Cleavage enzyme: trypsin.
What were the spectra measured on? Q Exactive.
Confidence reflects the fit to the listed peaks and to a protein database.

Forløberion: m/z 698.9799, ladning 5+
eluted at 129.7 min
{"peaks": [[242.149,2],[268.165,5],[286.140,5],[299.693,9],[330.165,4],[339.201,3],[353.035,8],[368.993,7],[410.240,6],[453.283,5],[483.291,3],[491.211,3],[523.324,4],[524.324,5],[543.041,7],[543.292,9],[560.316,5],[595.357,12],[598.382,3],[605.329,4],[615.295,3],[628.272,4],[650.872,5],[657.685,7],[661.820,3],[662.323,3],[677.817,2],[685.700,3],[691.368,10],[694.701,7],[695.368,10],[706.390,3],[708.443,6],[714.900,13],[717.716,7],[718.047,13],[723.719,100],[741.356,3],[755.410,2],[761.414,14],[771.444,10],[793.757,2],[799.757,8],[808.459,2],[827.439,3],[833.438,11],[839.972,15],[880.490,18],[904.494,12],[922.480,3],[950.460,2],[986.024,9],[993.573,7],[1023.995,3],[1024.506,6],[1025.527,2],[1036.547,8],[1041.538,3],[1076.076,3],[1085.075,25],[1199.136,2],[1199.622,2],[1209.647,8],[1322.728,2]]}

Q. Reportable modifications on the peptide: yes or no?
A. No.

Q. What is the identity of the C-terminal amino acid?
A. Arginine, R.

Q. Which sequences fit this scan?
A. GKPAVAALGDLTDLPTYEHIQTALSSKDGRLPR (99%)

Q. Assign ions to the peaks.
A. int IQ 242.149; int PAV 268.165; int LGD 286.140; y5 2+ 299.693; int DLT 330.165; int PAVA 339.201; int PAVAA 410.240; b5 453.283; int PTYE 491.211; int PAVAAL 523.324; b6 524.324; y15 3+ 560.316; b7 595.357; y5 598.382; b13 2+ 605.329; int PTYEH 628.272; y12 2+ 650.872; y17 3+ 657.685; y18 3+ 691.368; y13-NH3 2+ 706.390; b8 708.443; y13 2+ 714.900; y19 3+ 723.719; int PTYEHI 741.356; y20 3+ 761.414; y14 2+ 771.444; y21 3+ 799.757; y22 3+ 833.438; y15 2+ 839.972; b10 880.490; y16 2+ 904.494; y17 2+ 986.024; b11 993.573; y18 2+ 1036.547; y19-H2O 2+ 1076.076; y19 2+ 1085.075; y21 2+ 1199.136; b13 1209.647; b14 1322.728

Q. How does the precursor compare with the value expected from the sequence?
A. The calculated m/z equals 698.9789; accordingly, the error equals +1.5 ppm.